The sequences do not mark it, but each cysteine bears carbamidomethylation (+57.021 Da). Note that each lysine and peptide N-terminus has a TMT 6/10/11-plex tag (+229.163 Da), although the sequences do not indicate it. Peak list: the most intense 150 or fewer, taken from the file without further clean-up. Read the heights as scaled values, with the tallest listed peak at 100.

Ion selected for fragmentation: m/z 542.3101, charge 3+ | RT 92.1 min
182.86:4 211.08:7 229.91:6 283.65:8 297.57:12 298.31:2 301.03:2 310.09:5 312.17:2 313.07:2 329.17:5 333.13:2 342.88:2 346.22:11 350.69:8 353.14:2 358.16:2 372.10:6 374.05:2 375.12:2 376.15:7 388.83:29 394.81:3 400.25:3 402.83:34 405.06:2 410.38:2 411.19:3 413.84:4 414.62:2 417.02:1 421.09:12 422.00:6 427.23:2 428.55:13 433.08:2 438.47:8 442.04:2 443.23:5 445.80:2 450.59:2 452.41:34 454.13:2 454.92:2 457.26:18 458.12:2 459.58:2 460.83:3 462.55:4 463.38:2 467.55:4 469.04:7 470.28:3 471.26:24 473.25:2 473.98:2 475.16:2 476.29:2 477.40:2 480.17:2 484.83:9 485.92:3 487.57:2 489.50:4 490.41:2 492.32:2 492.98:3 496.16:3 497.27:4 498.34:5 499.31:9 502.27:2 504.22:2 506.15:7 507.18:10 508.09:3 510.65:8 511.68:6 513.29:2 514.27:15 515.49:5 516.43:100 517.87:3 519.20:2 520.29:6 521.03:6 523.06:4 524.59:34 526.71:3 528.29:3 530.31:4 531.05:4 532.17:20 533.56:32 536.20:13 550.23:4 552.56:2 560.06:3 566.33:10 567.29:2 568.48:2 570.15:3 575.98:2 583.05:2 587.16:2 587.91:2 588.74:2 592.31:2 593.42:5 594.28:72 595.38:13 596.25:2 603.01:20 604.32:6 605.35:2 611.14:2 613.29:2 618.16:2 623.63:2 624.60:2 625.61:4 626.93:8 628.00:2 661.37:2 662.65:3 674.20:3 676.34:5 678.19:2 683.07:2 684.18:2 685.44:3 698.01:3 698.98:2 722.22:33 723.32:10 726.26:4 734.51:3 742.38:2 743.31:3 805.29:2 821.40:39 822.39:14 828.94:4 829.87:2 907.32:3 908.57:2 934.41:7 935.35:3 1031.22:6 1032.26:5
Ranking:
1. VAGHPLVWDFVR, 99%
Formula: C75[13C]4H118N19[15N]O17
Matched intensity: 46%
Cleavages seen: 9 of 11
Protein match: Aminopeptidase N (Anpep, P97449)
Termini: one end was not made by the enzyme
Peak labels: 297.57 (b4++), 329.17 (b1), 346.22 (b5++), 400.25 (b2), 402.83 (b6++), 411.19 (y6++), 421.09 (y3), 452.41 (b7++), 457.26 (b3), 458.12 (b3 isotope), 507.18 (y8-H2O++), 516.43 (y8++), 536.20 (y4), 566.33 (a4), 594.28 (b4), 595.38 (b4 isotope), 603.01 (b9++), 613.29 (y10++), 722.22 (y5), 723.32 (y5 isotope), 821.40 (y6), 822.39 (y6 isotope), 934.41 (y7), 935.35 (y7 isotope)

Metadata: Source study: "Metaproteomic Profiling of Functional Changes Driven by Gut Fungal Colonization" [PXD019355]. The sample originates from Mus musculus. Sample conditions: material: jejunal tissue. The digest was prepared with trypsin. Peptides were fragmented with CID and the spectra were recorded on Orbitrap Fusion Lumos. Low-resolution MS/MS; allow 0.5 m/z on fragment masses.